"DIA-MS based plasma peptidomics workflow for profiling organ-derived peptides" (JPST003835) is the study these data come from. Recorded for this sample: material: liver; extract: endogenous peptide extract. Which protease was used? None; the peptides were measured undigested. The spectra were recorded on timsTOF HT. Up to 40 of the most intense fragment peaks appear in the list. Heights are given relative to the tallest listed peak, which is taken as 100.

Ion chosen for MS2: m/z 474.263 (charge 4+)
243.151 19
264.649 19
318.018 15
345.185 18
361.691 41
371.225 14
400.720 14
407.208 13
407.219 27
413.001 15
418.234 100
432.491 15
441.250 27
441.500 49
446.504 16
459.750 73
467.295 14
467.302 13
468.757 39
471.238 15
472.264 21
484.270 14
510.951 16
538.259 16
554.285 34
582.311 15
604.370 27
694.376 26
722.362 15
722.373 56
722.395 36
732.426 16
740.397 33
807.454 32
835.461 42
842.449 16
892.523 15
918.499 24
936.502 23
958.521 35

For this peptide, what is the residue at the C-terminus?
The residue is serine (S).

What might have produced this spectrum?
[+42.0106]-AHRFPALTPEQKKELS (0.99)

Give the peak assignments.
m/z 604.370: y_5
m/z 732.426: y_6 +Q
m/z 958.521: y_8 +PE
m/z 407.219: b_3 +[+42.0106]-AHR
m/z 554.285: b_4 +F
m/z 722.373: b_6 +PA
m/z 361.691: b_6(2+)
m/z 835.461: b_7 +L
m/z 418.234: b_7(2+)
m/z 936.502: b_8 +T
m/z 468.757: b_8(2+)
m/z 918.499: b_8-H2O
m/z 459.750: b_8-H2O(2+)
m/z 694.376: a_6
m/z 740.397: int PEQKKE

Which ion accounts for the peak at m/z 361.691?
What appears at m/z 361.691 is b_6(2+), namely the first 6 residues (AHRFPA), charge 2+.

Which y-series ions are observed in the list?
y5, y6 and y8.